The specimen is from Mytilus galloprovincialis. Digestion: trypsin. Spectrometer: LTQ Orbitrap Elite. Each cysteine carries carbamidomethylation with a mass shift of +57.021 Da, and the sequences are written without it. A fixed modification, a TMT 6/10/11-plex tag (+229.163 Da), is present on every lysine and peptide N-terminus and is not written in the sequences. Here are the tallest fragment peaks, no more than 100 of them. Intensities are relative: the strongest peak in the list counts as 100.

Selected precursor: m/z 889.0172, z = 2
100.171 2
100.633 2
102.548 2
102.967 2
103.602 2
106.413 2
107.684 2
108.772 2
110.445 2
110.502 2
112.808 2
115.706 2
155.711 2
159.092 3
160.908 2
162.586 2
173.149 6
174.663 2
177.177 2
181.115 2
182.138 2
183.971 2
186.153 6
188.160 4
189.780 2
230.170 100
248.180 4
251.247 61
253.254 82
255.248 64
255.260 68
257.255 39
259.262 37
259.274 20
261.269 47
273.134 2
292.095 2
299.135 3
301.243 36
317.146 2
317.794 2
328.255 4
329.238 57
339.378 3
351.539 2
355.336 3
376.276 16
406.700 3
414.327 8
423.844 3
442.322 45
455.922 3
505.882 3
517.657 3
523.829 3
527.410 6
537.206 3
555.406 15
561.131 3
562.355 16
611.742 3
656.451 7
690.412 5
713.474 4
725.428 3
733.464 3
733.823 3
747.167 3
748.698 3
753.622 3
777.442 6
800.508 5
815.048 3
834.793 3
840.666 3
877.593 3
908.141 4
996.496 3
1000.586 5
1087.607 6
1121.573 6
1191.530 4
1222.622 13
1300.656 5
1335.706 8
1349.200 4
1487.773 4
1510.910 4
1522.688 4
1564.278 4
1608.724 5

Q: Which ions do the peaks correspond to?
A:
* 376.28 = y1 +K
* 562.36 = y2 +W
* 690.41 = y3 +Q
* 777.44 = y4 +S
* 1121.57 = y8
* 1222.62 = y9 +T
* 1335.71 = y10 +I
* 329.24 = b1 +V
* 442.32 = b2 +I
* 555.41 = b3 +I
* 656.45 = b4 +T
* 713.47 = b5 +G
* 800.51 = b6 +S
* 1000.59 = b8 +AE
* 1087.61 = b9 +S
* 301.24 = a1
* 414.33 = a2
* 527.41 = a3
* 317.15 = internal-TGSA
* 159.09 = immonium W
* 230.17 = whole tag

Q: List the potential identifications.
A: VIITGSAESQWK - 99%